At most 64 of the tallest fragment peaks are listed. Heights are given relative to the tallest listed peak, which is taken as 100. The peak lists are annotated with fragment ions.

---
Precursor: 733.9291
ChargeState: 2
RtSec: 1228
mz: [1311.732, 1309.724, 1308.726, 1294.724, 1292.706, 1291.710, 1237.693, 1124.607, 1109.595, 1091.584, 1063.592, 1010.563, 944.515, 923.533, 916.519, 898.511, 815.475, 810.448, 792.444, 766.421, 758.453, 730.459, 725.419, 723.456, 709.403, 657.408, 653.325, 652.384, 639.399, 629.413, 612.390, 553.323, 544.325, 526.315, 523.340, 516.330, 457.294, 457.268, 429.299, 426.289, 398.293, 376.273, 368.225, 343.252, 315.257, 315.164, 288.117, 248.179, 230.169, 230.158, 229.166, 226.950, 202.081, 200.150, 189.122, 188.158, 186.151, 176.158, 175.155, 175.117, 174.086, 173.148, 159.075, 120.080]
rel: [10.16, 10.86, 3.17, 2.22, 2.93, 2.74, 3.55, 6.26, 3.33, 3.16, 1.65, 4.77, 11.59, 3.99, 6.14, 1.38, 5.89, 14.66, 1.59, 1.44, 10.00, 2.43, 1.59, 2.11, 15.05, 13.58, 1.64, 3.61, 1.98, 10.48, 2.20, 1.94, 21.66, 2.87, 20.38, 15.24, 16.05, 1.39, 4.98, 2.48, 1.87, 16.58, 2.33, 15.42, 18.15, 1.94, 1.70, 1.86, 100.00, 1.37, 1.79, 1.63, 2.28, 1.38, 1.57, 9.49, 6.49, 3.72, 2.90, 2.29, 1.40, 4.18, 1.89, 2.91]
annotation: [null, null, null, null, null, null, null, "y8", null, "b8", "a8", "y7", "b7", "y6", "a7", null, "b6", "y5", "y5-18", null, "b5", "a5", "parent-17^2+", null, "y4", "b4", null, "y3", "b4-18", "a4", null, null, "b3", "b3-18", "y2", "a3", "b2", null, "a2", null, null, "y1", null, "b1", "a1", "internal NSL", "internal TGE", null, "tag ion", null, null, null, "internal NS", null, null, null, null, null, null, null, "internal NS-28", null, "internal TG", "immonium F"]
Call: (tmt)-LNSLTGEFK(tmt)
Match probability: 99%
Modified residues: a TMT 6/10/11-plex tag on the N-terminus and a TMT 6/10/11-plex tag on K9
Formula: C61[13C]8H113N13[15N]2O19
Monoisotopic mass: 1465.8546 Da
Precursor error: -7.5 ppm
Explained intensity: 79%
Cleavages seen: 8 of 8
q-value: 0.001
Measured neutral mass: 1465.844 Da
Residues the ladder does not order: none

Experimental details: Proteins were proteolysed with trypsin. Fragmentation by HCD.